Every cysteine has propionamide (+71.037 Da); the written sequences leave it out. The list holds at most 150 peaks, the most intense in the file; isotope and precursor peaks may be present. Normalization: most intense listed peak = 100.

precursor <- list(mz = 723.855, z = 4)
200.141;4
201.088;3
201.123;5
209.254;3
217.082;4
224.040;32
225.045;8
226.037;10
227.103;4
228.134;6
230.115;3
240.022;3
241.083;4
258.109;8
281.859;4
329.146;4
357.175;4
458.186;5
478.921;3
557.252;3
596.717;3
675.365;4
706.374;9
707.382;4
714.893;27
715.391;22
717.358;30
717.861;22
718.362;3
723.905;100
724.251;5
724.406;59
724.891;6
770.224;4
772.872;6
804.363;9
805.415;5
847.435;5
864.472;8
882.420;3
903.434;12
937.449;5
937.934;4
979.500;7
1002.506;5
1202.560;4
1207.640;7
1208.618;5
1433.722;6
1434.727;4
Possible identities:
- SEKETTQVVQEAEPESGAQPRPGYFK | 0.90
Modified residues: none
Elemental formula: C125H194N34O45
Theoretical neutral mass: 2891.3937 Da
Explained intensity: 27%
Protein match: Protein PRRC2C (Prrc2c, Q3TLH4)
Residues whose order the peaks leave open: S1-E2, K3-Q7, Q10-E13, P14-E15, S16-Q19, P20-K26
Peak labels:
- b2, 217.082
- int QEA, 329.146
- int VQE, 357.175
- int QEAE, 458.186
- b5-H2O, 557.252
- y13^2, 717.358
- y13^2 isotope, 717.861
- int PRPGYF, 718.362
- y14-H2O^2, 772.872
- b7, 804.363
- y7-NH3, 847.435
- y7, 864.472
- b8, 903.434
- y17-NH3^2, 937.449
- b9, 1002.506
- y11, 1207.640
- y13, 1433.722
- y13 isotope, 1434.727

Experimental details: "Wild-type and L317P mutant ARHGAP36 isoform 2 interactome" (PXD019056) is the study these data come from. Sample organism: Mus musculus. NIH-3T3 cells expressing LAP-tagged ARHGAP36 (24 h post-transduction) lysed; anti-GFP capture, PreScission elution, S-protein agarose purification; on-bead DTT/acrylamide reduction-alkylation and Trypsin/LysC digestion; nanoLC-MS/MS (Q Exactive HF-X or Orbitrap Fusion), Byonic search, spectral counting. Sample conditions: strain: NIH-3T3; material: fibroblast cells; treatment: retroviral transduction of ARHGAP36-LAP; time: 24 hours after transduction; medium: DMEM with 10% calf serum; extract: LAP tandem affinity purification (anti-GFP and S-protein beads), on-bead digest. For digestion, trypsin was used.